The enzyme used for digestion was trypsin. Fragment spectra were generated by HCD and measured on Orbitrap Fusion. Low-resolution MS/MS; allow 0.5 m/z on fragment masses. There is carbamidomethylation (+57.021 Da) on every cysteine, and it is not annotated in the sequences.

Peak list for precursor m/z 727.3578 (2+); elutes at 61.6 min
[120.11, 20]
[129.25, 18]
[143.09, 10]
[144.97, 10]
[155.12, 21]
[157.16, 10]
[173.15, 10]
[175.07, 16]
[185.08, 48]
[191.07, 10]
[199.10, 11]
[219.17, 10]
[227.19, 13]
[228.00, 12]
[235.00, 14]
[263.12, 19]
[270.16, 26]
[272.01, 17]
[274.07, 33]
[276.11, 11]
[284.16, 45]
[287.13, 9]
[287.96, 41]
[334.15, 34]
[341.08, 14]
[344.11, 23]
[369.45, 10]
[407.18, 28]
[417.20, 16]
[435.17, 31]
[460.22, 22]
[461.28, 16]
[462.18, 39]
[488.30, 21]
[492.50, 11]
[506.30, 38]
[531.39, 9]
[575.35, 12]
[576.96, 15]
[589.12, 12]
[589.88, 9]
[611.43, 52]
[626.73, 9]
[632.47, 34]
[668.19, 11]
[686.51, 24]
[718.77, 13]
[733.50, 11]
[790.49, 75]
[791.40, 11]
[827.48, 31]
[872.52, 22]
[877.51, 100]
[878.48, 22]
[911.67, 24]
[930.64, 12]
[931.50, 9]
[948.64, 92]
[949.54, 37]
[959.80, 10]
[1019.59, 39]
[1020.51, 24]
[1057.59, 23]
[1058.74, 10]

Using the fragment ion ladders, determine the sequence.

The precursor ion (m/z 727.3578, charge 2+) has a neutral mass of 1452.701 Da.

y series read C-terminus first; origin at water plus a proton (19.018):
y1 175.07: +156.05 = R
y2 276.11: +101.04 = T
y3 462.18: +186.07 = W
y4 575.35: +113.17 = L/I
y5 632.47: +57.12 = G
y6 733.50: +101.03 = T
y7 790.49: +56.99 = G
y8 877.51: +87.02 = S
y9 948.64: +71.13 = A
y10 1019.59: +70.95 = A
End of the y ladder to MH+: 434.12 = a gap of unknown composition

b-ion ladder, read starting at the N-terminus, from a single proton (1.007):
b2 173.15: +172.14 = a gap that fits A + T, or D + G (order open)
b3 287.96: +114.81 = D
b4 435.17: +147.21 = F
b5 506.30: +71.13 = A

Combined: [gap 172.14]DFAASGTGLWTR. These steps give only the mass of each gap. Leu and Ile weigh the same, so both are written L.

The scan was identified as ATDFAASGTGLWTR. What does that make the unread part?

Gap 172.14 -> AT (172.085)
The whole peptide comes to 1452.700 Da, against 1452.701 measured.

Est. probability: 0.99
Ions assigned: y(1) at 175.07, y(2) at 276.11, y(3) at 462.18, y(4) at 575.35, y(5) at 632.47, y(6) at 733.50, y(7) at 790.49, y(8) at 877.51, y(9) at 948.64, y(10) at 1019.59, b(2) at 173.15, b(3) at 287.96, b(4) at 435.17, b(5) at 506.30, y(1)-H2O at 157.16, b(2)-H2O at 155.12, b(3)-H2O at 270.16, b(4)-H2O at 417.20, b(5)-H2O at 488.30, a(4) at 407.18, Imm-F at 120.11, y(7) iso1 at 791.40, y(8) iso1 at 878.48, y(9) iso1 at 949.54, y(10) iso1 at 1020.51